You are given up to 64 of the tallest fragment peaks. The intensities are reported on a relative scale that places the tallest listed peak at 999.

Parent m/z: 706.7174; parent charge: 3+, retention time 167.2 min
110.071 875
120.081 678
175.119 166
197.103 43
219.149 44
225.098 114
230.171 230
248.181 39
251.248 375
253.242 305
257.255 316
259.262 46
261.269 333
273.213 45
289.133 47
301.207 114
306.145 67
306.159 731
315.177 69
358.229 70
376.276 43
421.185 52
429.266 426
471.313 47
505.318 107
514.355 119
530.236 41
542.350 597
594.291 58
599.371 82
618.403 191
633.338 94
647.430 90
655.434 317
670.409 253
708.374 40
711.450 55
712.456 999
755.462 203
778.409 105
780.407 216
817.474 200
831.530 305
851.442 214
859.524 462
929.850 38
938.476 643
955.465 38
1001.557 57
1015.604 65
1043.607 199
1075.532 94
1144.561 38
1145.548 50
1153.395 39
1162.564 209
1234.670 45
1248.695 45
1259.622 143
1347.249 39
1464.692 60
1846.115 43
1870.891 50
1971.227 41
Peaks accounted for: y1 (175.119), y2 (306.159), y3 (421.185), y5 (633.338), y6 (780.407), y7 (851.442), y8 (938.476), y9 (1075.532), y10 (1162.564), y11 (1259.622), b1 (301.207), b2 (429.266), b3 (542.350), b4 (655.434), b5 (712.456), b6 (859.524), b8 (1043.607), y2-NH3 (289.133), y10-H2O (1144.561), y10-NH3 (1145.548), a1 (273.213), a3 (514.355), a6 (831.530), int. SH-CO (197.103), int. SH (225.098), int. SAF (306.145), imm. H (110.071), imm. F (120.081), cleaved tag (230.171)
Putative peptide: (+229.16)-AQILGFPSHSAFVLDMR, high, 99%
Theoretical neutral mass: 2117.1295 Da
Explained intensity: 69%
Protein: Patched 1 (MGAL_10B005736, A0A8B6DY98)
Organism: Mytilus galloprovincialis
Order not shown by the fragments: V13-L14

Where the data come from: In terms of species, the sample is from Mytilus galloprovincialis. Sample conditions: run type: fraction series; material: gills; mixed conditions: control, solvent control (acetone) and TDCPP 10 µg/L at 7 and 28 days; extract: high pH reversed-phase peptide fraction; fraction: fraction 8. Proteolysis was carried out with trypsin. These spectra were measured on LTQ Orbitrap Elite.